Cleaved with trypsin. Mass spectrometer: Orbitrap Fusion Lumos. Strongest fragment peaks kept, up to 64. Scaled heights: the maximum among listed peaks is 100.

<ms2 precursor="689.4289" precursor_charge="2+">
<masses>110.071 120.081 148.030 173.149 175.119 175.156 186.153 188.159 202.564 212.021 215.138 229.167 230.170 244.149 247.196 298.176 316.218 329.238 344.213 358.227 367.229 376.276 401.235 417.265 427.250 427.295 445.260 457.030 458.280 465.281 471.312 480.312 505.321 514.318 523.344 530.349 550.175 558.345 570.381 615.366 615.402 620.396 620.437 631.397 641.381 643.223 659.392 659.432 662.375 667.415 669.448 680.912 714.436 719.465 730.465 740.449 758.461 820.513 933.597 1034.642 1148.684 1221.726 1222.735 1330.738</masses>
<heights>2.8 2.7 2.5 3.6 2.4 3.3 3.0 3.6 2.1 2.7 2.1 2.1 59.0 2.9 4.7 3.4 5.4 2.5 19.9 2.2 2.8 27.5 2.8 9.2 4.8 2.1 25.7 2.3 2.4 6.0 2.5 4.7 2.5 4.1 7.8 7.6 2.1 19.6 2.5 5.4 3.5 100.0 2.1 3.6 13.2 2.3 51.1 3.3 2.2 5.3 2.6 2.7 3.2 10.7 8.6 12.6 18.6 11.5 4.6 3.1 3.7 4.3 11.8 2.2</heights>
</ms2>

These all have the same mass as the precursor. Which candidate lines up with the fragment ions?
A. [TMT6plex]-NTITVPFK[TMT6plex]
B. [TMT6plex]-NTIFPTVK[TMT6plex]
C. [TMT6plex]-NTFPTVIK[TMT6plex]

Option: A; peptide: [TMT6plex]-NTITVPFK[TMT6plex]. Looking at matched b and y ions, we get 12 for A, 7 for B and 5 for C.

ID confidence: near certain, 99%
Fragment annotation: Imm-F at 120.081; int TI at 215.138; intact tag at 230.170; int TVP at 298.176; a1 at 316.218; b1 at 344.213; y1 at 376.276; a2 at 417.265; b2-18 at 427.250; b2 at 445.260; y2 at 523.344; a3 at 530.349; b3 at 558.345; y3 at 620.396; a4 at 631.397; b4-18 at 641.381; b4 at 659.392; precursor-17^2 at 680.912; y4 at 719.465; a5 at 730.465; b5-18 at 740.449; b5 at 758.461; y5 at 820.513; y6 at 933.597; y7 at 1034.642